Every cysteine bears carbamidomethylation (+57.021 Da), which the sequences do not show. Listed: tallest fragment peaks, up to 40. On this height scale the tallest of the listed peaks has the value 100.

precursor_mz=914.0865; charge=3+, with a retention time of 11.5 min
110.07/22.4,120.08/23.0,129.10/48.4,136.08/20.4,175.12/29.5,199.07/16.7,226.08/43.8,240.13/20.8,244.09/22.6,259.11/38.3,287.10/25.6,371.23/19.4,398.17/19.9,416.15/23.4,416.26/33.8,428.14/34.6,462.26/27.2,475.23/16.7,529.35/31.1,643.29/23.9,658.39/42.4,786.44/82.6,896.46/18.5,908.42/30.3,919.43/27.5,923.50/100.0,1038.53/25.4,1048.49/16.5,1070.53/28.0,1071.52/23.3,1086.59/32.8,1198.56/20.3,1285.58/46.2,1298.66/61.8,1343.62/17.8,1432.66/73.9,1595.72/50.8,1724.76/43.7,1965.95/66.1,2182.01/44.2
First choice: ENSDLSEKLEYFSCDHQELLQR (prob. 0.99)
Mass error: -2.5 ppm
Matched intensity: 72%
Cleavages seen: 16 of 21
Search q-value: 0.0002
Precursor neutral mass: 2739.238 Da
Annotated peaks: 110.07 is imm. H | 120.08 is imm. F | 136.08 is imm. Y | 175.12 is y(1) | 226.08 is b(2)-18 | 244.09 is b(2) | 371.23 is int. EKL | 398.17 is int. YFS | 416.26 is y(3) | 428.14 is b(4)-18 | 462.26 is y(7)(2+) | 529.35 is y(4) | 643.29 is y(10)(2+) | 658.39 is y(5) | 786.44 is y(6) | 908.42 is precursor-17(3+) | 919.43 is y(14)(2+) | 923.50 is y(7) | 1038.53 is y(8) | 1198.56 is y(9) | 1285.58 is y(10) | 1432.66 is y(11) | 1595.72 is y(12) | 1724.76 is y(13) | 1965.95 is y(15) | 2182.01 is y(17)

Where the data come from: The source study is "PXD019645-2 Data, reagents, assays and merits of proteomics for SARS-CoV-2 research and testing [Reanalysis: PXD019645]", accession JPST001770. The proteins were cleaved with trypsin. Analysis was carried out on Orbitrap Fusion Lumos.